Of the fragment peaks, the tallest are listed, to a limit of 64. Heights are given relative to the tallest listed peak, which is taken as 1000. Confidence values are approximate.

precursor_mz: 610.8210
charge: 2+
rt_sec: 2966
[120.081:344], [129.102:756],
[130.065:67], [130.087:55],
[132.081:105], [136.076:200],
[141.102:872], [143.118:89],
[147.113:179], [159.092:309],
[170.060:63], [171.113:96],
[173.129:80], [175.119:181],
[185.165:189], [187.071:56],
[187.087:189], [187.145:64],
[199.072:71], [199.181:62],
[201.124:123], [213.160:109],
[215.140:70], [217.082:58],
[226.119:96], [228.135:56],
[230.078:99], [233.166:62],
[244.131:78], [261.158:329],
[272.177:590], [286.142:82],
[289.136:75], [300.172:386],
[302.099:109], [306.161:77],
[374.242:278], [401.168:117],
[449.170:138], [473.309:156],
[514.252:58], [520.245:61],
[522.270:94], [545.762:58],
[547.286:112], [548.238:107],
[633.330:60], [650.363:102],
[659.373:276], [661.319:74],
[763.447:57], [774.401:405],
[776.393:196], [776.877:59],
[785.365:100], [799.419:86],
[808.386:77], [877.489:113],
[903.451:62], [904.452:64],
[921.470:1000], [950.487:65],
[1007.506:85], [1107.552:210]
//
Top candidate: IWFDGEVLNK 99%
Modified residues: none
Formula: C58H85N13O16
Precursor mass error: +3.0 ppm
Share of listed intensity explained: 60%
Cleavages seen: 8 of 9
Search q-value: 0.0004
Measured neutral mass: 1219.627 Da
Annotated peaks: F immonium 120.081 | y1-H2O 129.102 | y1-NH3 130.087 | y1 147.113 | W immonium 159.092 | int(VL-CO) 185.165 | int(GE) 187.071 | int(VL) 213.160 | int(LN) 228.135 | y2-NH3 244.131 | y2 261.158 | a2 272.177 | int(GEV) 286.142 | b2 300.172 | int(DGE) 302.099 | y3 374.242 | int(DGEV) 401.168 | int(FDGE) 449.170 | y4 473.309 | y9-NH3++ 545.762 | y6 659.373 | y7 774.401 | y8-H2O 903.451 | y8-NH3 904.452 | y8 921.470 | y9 1107.552

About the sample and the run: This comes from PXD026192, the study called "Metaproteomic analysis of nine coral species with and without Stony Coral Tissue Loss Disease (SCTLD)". Coral skeleton with tissue was lysed in 5% SDS by brushing and tip sonication, then reduced (DTT), alkylated (CAA) and trypsin-digested on micro S-traps; label-free bottom-up LC-MS/MS on an Orbitrap Fusion Lumos. Experimental condition: organism: Pseudodiploria strigosa; material: coral nubbin (tissue with skeleton). Proteins were cut into peptides with trypsin. Instrument for these spectra: Orbitrap Fusion Lumos.